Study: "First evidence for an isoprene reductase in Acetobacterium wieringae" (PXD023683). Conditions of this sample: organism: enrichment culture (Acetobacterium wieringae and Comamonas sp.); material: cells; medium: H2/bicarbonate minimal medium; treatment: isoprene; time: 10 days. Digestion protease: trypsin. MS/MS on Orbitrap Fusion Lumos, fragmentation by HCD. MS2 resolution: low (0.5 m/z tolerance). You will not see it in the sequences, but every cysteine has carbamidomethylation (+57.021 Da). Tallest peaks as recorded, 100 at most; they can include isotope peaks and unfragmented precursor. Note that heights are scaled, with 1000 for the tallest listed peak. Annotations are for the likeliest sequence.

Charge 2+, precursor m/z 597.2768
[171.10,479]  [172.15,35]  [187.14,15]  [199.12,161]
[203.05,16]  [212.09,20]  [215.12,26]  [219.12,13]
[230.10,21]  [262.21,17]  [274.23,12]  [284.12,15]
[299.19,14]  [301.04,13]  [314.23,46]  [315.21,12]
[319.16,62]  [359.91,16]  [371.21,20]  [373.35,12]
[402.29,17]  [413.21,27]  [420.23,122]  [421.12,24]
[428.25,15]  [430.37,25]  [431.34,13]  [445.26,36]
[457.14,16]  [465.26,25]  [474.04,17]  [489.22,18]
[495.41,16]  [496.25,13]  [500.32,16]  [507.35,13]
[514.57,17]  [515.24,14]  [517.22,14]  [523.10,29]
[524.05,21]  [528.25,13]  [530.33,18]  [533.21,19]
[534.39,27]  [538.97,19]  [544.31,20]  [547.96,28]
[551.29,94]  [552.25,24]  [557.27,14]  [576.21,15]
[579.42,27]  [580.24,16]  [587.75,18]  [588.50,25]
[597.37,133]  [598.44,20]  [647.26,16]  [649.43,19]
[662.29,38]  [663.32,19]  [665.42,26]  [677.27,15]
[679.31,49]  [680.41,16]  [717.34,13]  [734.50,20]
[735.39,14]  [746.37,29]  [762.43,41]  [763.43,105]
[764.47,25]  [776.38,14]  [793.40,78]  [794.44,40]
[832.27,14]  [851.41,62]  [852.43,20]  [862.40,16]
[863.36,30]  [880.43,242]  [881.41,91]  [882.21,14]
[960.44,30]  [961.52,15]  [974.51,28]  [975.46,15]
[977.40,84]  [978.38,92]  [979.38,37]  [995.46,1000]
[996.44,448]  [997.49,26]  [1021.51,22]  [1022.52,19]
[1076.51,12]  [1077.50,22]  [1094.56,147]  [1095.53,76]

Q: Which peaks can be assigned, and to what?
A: a2 at 171.10 | b2 at 199.12 | b3 at 314.23 | y3 at 319.16 | y4 at 420.23 | y4 M+1 at 421.12 | y10++ at 547.96 | y5 at 551.29 | y5 M+1 at 552.25 | precursor-H2O++ at 588.50 | y6-NH3 at 662.29 | y6-NH3 M+1 at 663.32 | y6 at 679.31 | y6 M+1 at 680.41 | a7 at 746.37 | y7 at 793.40 | y7 M+1 at 794.44 | y8-NH3 at 863.36 | y8 at 880.43 | y8 M+1 at 881.41 | y9-H2O at 977.40 | y9-NH3 at 978.38 | y9-NH3 M+1 at 979.38 | y9 at 995.46 | y9 M+1 at 996.44 | y10-NH3 at 1077.50 | y10 at 1094.56 | y10 M+1 at 1095.53

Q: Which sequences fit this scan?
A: VVDSNQMTGDK
Match confidence: almost certain, 99%

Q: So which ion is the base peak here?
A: The peak at m/z 995.46 is assigned to y9, which represents the last 9 residues (DSNQMTGDK), charge 1+.

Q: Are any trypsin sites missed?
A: No missed cleavages.